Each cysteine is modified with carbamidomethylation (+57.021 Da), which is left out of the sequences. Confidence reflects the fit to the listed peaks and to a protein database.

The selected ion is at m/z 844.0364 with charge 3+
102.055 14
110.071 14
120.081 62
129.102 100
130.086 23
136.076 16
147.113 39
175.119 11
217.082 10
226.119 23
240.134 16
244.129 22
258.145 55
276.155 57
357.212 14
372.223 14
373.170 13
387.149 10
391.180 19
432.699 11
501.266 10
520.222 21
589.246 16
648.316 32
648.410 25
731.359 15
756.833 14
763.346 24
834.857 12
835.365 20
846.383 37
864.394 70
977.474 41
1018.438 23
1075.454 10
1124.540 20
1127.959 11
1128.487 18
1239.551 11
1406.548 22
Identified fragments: 147.113 (y1 +K), 276.155 (y2 +E), 391.180 (y3 +D), 520.222 (y4 +E), 648.316 (y5 +K), 763.346 (y6 +D), 864.394 (y7 +T), 432.699 (y7²⁺), 977.474 (y8 +L), 1124.540 (y9 +F), 1239.551 (y10 +D), 756.833 (y13²⁺ +GTD), 244.129 (b2 +KD), 357.212 (b3 +L), 501.266 (b5 +GS), 731.359 (b7 +TE), 846.383 (b8 +D), 1018.438 (b10 +GD), 1075.454 (b11 +G), 1406.548 (b14 +TDD), 1127.959 (b21²⁺), 129.102 (y1-H2O), 130.086 (y1-NH3), 258.145 (y2-H2O), 373.170 (y3-H2O), 226.119 (b2-H2O), 217.082 (int(TD)), 102.055 (immonium E), 120.081 (immonium F)
Best candidate: KDLGSTEDGDGTDDFLTDKEDEK
How sure: 0.99
Mods: none | Calculated monoisotopic mass: 2529.0878 Da | Intensity explained: 83% | Bonds covered: 17 of 22 | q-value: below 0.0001 | Protein's organism: Homo sapiens

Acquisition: Biological source: Homo sapiens. Recorded for this sample: strain: VCaP; material: prostate cancer cell line. Enzyme used for proteolysis: trypsin. Peptides were fragmented with HCD and the spectra were recorded on Q Exactive Plus.